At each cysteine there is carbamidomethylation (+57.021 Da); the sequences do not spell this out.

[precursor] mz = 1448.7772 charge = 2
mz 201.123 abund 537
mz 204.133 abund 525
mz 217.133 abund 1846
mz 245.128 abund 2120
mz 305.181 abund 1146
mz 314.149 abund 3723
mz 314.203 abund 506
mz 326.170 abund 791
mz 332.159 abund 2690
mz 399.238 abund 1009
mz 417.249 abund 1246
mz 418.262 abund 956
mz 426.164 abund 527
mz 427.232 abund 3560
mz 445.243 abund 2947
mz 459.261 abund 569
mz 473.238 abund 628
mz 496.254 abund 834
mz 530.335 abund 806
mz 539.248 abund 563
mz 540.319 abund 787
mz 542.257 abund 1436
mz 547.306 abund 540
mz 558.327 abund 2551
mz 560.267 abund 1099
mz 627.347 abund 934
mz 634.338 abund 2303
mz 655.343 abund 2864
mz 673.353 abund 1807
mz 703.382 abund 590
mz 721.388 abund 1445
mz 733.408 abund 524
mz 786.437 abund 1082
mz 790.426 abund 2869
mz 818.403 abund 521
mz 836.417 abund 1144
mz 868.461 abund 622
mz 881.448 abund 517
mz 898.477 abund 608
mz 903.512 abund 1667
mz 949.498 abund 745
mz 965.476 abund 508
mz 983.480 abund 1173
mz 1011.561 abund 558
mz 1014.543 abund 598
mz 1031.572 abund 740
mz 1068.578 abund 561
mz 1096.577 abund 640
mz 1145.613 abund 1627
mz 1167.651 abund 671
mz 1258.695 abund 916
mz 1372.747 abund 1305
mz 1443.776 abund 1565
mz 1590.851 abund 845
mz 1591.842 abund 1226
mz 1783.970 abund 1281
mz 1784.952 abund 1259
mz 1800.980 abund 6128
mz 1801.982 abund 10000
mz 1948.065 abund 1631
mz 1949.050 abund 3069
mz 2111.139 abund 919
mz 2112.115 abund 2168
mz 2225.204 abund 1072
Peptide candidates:
1. DIPFSIIYFPLFANLNQLGVSELTGK (prob. 0.99)
Mods: none | Elemental formula: C138H210N30O38 | Precursor error: -0.8 ppm | Intensity explained: 72% | Backbone bonds with an ion: 21 of 25 | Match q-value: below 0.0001 | From protein: Mitochondrial glutamate carrier 2 (Slc25a18, Q9DB41) | Organism: Mus musculus | Order not fixed by the main ion series: D1-P3, P10-L11, G25-K26
Fragment ions:
mz 201.123 abund 537 "a2"
mz 204.133 abund 525 "y2"
mz 217.133 abund 1846 "PF-28 internal"
mz 245.128 abund 2120 "PF internal"
mz 305.181 abund 1146 "y3"
mz 314.149 abund 3723 "PFS-18 internal"
mz 314.203 abund 506 "?"
mz 326.170 abund 791 "b3"
mz 332.159 abund 2690 "PFS internal"
mz 399.238 abund 1009 "?"
mz 417.249 abund 1246 "?"
mz 418.262 abund 956 "y4"
mz 426.164 abund 527 "?"
mz 427.232 abund 3560 "?"
mz 445.243 abund 2947 "a4"
mz 459.261 abund 569 "?"
mz 473.238 abund 628 "b4"
mz 496.254 abund 834 "?"
mz 530.335 abund 806 "?"
mz 539.248 abund 563 "?"
mz 540.319 abund 787 "?"
mz 542.257 abund 1436 "b5-18"
mz 547.306 abund 540 "y5"
mz 558.327 abund 2551 "PFSII internal"
mz 560.267 abund 1099 "b5"
mz 627.347 abund 934 "?"
mz 634.338 abund 2303 "y6"
mz 655.343 abund 2864 "b6-18"
mz 673.353 abund 1807 "b6"
mz 703.382 abund 590 "?"
mz 721.388 abund 1445 "PFSIIY internal"
mz 733.408 abund 524 "y7"
mz 786.437 abund 1082 "b7"
mz 790.426 abund 2869 "y8"
mz 818.403 abund 521 "?"
mz 836.417 abund 1144 "?"
mz 868.461 abund 622 "?"
mz 881.448 abund 517 "?"
mz 898.477 abund 608 "?"
mz 903.512 abund 1667 "y9"
mz 949.498 abund 745 "b8"
mz 965.476 abund 508 "?"
mz 983.480 abund 1173 "?"
mz 1011.561 abund 558 "?"
mz 1014.543 abund 598 "y10-17"
mz 1031.572 abund 740 "y10"
mz 1068.578 abund 561 "a9"
mz 1096.577 abund 640 "b9"
mz 1145.613 abund 1627 "y11"
mz 1167.651 abund 671 "?"
mz 1258.695 abund 916 "y12"
mz 1372.747 abund 1305 "y13"
mz 1443.776 abund 1565 "y14"
mz 1590.851 abund 845 "y15"
mz 1591.842 abund 1226 "y15 13C"
mz 1783.970 abund 1281 "y17-17"
mz 1784.952 abund 1259 "?"
mz 1800.980 abund 6128 "y17"
mz 1801.982 abund 10000 "y17 13C"
mz 1948.065 abund 1631 "y18"
mz 1949.050 abund 3069 "?"
mz 2111.139 abund 919 "?"
mz 2112.115 abund 2168 "?"
mz 2225.204 abund 1072 "?"

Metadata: Organism of origin: Mus musculus. Conditions of this sample: genotype: wild type. Proteolysis was carried out with trypsin. The mass spectrometer used was Q Exactive Plus, with HCD as the fragmentation method.